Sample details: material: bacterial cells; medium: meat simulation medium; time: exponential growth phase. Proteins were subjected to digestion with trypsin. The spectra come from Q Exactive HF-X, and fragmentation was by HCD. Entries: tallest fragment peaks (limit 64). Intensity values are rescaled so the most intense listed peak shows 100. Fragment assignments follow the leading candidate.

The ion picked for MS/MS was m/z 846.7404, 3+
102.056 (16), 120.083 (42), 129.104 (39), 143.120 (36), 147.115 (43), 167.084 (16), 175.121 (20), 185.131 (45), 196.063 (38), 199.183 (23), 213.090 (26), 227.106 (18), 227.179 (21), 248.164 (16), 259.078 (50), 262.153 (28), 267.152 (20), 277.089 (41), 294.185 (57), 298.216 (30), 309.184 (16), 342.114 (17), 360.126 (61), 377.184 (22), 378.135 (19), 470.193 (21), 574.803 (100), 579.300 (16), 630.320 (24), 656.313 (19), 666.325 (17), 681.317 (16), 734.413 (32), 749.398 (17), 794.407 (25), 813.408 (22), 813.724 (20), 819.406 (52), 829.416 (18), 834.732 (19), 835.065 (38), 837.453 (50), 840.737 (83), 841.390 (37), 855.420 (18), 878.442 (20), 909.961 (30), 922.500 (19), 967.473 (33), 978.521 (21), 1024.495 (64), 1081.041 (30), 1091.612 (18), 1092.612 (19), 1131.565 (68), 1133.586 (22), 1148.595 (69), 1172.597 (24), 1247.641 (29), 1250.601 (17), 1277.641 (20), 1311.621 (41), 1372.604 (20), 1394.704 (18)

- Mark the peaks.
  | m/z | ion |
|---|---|
| 574.803 | y9++ |
| 840.737 | parent-H2O+++ |
| 1148.595 | y9+ |
| 1131.565 | y19++ |
| 1024.495 | y17++ |
| 360.126 | b3-H2O+ |
| 294.185 | y2+ |
| 259.078 | b2-H2O+ |
| 147.115 | y1+ |
| 120.083 | Imm-F |
| 277.089 | b2+ |
| 129.104 | y1-H2O+ |
| 967.473 | y16++ |
| 1081.041 | y18++ |
| 909.961 | y15++ |
| 213.090 | b2-CH4SO+ |
| 794.407 | y6+ |
| 630.320 | y10-H2O++ |
| 1372.604 | b12-H2O+ |
| 1277.641 | y10+ |
| 378.135 | b3+ |
| 922.500 | y7+ |
| 227.106 | int. EP |
| 102.056 | a1+ |
| 681.317 | y5+ |

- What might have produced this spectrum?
  EM(ox)TLNDGHTFVEPEKIEEEFK
P(correct): 0.99
Likely co-fragmented peptide: IAIFNNDAVSSQAITK (2+), giving b2+ 185.131, y2+ 248.164, b3+ 298.216, y7+ 734.413, y12+ 1247.641, y13+ 1394.704